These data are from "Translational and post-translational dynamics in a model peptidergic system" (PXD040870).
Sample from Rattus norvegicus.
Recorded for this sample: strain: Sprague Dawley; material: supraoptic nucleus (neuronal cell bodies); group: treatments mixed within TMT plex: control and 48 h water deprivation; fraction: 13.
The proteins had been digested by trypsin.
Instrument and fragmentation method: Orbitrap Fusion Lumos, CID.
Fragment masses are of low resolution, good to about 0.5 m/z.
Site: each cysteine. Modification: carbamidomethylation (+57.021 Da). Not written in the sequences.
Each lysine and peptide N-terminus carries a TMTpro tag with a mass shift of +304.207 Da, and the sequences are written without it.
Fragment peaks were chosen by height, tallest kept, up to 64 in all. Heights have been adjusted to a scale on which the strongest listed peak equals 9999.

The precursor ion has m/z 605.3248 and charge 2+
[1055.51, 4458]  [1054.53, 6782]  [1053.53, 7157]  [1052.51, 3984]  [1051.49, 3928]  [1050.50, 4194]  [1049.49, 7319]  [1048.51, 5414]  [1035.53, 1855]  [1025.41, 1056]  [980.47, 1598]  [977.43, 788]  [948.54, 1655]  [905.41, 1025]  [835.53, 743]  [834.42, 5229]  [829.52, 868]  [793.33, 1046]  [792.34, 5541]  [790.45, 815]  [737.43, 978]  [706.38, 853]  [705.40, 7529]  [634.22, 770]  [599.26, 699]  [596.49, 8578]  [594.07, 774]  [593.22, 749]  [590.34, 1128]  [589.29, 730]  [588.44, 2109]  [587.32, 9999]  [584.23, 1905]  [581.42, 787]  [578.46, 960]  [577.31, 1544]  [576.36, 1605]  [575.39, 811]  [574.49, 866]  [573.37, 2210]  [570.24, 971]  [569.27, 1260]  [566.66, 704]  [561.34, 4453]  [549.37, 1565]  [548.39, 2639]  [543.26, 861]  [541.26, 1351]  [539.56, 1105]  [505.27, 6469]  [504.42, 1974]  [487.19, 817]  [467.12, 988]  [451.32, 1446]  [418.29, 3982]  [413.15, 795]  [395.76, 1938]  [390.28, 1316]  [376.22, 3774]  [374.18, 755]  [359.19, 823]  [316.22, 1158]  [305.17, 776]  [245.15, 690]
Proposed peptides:
1. LSAEENSR - 99%
Mods: only the fixed ones
Monoisotopic mass: 1208.6322 Da
Backbone bonds with an ion: 6 of 7
Precursor neutral mass: 1208.635 Da
Peaks accounted for:
376.22	y3
505.27	y4
634.22	y5
792.34	y7
418.29	b1
576.36	b3
834.42	b5
948.54	b6
1035.53	b7
245.15	y2-17
359.19	y3-17
390.28	a1
548.39	a3
487.19	y4-18 or b2-18
705.40	y6 or b4
596.49	prec-18^2
793.33	y7 13C
835.53	b5 13C